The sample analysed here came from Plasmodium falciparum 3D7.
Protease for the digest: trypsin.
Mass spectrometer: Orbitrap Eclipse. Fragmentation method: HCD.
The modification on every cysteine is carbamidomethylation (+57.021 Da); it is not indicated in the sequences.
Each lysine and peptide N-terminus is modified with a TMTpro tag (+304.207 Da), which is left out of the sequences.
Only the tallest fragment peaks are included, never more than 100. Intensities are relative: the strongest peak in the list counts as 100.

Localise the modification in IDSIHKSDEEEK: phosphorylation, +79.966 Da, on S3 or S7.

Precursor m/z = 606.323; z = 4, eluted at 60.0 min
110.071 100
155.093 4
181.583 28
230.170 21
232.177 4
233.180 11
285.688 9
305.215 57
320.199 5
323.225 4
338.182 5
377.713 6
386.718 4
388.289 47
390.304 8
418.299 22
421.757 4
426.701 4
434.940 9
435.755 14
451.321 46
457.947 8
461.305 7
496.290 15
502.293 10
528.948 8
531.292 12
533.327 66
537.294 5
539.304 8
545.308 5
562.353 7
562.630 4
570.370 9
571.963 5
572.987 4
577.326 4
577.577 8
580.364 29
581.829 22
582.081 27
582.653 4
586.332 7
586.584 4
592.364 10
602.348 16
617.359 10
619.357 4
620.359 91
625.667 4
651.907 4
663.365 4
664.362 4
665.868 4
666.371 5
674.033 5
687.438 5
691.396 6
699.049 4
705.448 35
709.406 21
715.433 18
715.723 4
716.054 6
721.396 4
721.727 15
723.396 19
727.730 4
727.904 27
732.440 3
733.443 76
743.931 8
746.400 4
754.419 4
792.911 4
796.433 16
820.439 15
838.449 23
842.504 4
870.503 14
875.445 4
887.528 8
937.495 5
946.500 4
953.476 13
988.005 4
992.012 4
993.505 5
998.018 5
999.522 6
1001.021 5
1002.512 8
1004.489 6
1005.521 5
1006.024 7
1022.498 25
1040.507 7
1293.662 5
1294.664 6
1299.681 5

The site is S7, and the peptide is written IDSIHKS(ph)DEEEK. Ion evidence (b3 at 620.359, b4 at 733.443 and b5 at 870.503) fits S7, not S3.

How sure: 0.99
Ion assignments:
451.321  y1
580.364  y2
709.406  y3
838.449  y4
953.476  y5
418.299  b1
533.327  b2
620.359  b3
733.443  b4
870.503  b5
435.755  b5 2+
651.907  b6 2+
434.940  b6 3+
528.948  b8 3+
571.963  b9 3+
562.353  y2-H2O
691.396  y3-H2O
820.439  y4-H2O
1022.498  y6-H3PO4
727.904  y7-H3PO4 2+
796.433  y8-H3PO4 2+
602.348  b3-H2O
715.433  b4-H2O
743.931  b8-H3PO4 2+
937.495  b11-H3PO4 2+
390.304  a1
592.364  a3
705.448  a4
842.504  a5
581.829  precursor-H3PO4 4+
338.182  SIH internal
570.370  HK internal
110.071  imm. H
305.215  intact tag
582.081  precursor-H3PO4 4+ isotope